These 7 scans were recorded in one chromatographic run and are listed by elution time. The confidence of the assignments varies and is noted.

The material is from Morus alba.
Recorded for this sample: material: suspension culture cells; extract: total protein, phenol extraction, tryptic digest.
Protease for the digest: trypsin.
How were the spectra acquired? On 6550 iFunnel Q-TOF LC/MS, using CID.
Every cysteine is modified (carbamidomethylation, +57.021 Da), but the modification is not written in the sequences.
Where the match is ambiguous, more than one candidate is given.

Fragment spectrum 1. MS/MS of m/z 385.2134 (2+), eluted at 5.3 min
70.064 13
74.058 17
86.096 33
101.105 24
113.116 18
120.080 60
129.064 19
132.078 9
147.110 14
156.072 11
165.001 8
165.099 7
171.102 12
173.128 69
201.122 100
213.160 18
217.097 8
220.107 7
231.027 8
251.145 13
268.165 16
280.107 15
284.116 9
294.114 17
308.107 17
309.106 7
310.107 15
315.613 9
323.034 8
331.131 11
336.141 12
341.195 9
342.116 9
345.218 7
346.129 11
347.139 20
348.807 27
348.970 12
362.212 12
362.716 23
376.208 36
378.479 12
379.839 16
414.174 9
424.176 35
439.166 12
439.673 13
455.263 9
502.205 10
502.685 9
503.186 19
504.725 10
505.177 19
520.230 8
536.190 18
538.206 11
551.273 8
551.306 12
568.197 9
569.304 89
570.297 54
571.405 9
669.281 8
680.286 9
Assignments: -
Ranking: no peptide assigned

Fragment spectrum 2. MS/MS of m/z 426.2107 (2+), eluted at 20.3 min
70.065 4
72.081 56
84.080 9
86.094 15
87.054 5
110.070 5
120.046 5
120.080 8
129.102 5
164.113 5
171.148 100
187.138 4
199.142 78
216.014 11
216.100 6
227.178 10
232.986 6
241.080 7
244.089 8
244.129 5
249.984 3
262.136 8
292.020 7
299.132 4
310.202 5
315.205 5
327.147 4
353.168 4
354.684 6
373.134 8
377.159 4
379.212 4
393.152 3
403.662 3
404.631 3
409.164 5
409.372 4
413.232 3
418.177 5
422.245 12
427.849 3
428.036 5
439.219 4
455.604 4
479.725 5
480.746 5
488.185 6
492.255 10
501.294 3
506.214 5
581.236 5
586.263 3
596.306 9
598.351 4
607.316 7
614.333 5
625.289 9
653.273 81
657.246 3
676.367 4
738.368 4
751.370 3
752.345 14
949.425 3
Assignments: -
Ranking: unassigned

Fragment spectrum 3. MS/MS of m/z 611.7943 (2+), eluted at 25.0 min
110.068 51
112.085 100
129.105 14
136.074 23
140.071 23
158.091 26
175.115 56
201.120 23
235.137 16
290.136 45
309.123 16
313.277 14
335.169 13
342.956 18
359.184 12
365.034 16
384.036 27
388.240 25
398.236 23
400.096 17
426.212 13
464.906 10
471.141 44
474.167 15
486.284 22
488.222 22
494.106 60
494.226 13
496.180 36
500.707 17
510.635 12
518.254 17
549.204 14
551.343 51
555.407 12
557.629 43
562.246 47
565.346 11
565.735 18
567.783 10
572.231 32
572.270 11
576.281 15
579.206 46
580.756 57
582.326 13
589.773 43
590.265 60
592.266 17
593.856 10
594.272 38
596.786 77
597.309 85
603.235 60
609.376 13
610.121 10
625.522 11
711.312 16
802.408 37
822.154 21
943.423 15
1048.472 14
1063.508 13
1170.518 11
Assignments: -
Ranking: none found

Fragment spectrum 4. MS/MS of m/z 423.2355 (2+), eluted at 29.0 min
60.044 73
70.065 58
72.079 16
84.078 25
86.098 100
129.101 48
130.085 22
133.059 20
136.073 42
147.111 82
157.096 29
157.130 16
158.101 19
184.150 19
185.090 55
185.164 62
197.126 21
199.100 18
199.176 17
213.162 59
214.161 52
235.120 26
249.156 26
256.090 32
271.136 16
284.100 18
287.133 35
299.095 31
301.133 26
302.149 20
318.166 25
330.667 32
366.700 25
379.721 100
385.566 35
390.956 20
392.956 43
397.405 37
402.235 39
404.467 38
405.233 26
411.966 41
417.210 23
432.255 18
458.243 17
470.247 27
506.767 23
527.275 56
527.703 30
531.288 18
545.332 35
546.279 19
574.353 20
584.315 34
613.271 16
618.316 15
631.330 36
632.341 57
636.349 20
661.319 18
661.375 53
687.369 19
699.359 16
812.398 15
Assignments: -
Ranking: unassigned

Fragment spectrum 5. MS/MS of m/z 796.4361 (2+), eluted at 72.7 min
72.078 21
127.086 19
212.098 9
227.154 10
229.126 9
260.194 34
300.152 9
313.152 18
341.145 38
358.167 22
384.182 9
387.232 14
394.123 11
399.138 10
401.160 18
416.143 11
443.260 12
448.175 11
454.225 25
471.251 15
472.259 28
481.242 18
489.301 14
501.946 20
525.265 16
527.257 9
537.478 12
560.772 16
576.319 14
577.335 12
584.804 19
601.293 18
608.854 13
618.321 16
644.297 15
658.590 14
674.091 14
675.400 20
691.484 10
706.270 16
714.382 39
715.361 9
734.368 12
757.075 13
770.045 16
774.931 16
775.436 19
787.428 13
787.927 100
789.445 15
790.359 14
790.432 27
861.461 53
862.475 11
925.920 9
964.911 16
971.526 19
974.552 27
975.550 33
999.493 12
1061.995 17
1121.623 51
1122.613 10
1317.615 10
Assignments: y2 = 260.194; y8 = 974.552; y9 = 1121.623; b3 = 358.167; b4 = 471.251; b5 = 618.321; b6 = 715.361; y10-H2O++ = 608.854; prec-H2O++ = 787.428; prec-NH3++ = 787.927; y8 M+1 = 975.550
Ranking:
- DELIFPFLELDIK	tentative, 40%

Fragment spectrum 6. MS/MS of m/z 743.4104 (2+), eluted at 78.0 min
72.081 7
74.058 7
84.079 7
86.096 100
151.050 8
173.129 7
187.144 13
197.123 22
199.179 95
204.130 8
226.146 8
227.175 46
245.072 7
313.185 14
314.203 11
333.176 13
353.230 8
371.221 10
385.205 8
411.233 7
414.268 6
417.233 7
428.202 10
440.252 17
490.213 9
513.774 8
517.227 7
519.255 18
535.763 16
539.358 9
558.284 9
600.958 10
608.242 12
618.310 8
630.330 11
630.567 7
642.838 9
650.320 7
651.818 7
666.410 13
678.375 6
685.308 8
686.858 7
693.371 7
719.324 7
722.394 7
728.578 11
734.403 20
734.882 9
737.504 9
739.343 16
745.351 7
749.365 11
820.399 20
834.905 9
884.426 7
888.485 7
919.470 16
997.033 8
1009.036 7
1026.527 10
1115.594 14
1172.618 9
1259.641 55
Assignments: -
Ranking: not identified

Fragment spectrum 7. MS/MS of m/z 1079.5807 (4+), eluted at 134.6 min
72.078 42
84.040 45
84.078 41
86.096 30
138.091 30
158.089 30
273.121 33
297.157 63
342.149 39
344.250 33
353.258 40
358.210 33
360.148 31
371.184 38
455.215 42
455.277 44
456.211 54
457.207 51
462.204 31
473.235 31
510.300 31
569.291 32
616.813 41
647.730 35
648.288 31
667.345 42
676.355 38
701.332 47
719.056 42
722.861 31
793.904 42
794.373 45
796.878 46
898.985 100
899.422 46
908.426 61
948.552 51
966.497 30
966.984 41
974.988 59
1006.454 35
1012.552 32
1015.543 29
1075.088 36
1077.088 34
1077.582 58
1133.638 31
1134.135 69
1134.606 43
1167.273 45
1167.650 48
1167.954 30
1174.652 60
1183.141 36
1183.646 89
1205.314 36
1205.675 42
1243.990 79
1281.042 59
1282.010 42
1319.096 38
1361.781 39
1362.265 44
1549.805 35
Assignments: -
Ranking: unknown